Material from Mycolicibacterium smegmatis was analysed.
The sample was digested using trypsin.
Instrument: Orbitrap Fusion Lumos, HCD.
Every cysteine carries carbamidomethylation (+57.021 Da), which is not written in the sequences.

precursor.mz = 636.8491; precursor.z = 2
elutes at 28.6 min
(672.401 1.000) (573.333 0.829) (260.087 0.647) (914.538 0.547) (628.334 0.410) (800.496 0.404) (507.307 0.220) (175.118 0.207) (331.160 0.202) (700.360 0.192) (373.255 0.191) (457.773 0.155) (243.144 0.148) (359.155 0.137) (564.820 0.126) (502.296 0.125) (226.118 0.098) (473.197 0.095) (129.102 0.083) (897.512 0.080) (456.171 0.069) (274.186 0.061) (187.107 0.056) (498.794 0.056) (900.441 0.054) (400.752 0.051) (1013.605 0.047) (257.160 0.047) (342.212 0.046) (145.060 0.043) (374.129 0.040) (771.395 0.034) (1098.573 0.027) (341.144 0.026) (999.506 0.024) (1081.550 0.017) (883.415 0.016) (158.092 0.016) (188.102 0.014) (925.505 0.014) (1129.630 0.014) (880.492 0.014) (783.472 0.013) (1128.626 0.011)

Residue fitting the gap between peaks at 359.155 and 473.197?
For a gap of 114.042, the match is asparagine (N), with residue mass 114.043.

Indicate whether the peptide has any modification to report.
Modifications to report: none.

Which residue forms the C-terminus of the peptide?
It is arginine (R).

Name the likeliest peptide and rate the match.
SGDVNKVAEVVR, probability 99%

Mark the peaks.
* 672.40 = y6
* 573.33 = y5
* 260.09 = b3
* 914.54 = y8
* 628.33 = precursor-NH3++
* 800.50 = y7
* 507.31 = y9++
* 175.12 = y1
* 331.16 = a4
* 700.36 = b7
* 373.26 = y3
* 457.77 = y8++
* 243.14 = int. NK
* 359.16 = b4
* 564.82 = y10++
* 502.30 = y4
* 473.20 = b5
* 897.51 = y8-NH3
* 456.17 = b5-NH3
* 274.19 = y2
* 498.79 = y9-NH3++
* 900.44 = b9
* 400.75 = y7++
* 1013.61 = y9
* 257.16 = y2-NH3
* 342.21 = int. VNK
* 145.06 = b2
* 771.40 = b8
* 1098.57 = b11
* 341.14 = b4-H2O
* 999.51 = b10
* 1081.55 = b11-NH3
* 883.42 = b9-NH3
* 158.09 = y1-NH3
* 1129.63 = y10 M+1
* 783.47 = y7-NH3
* 1128.63 = y10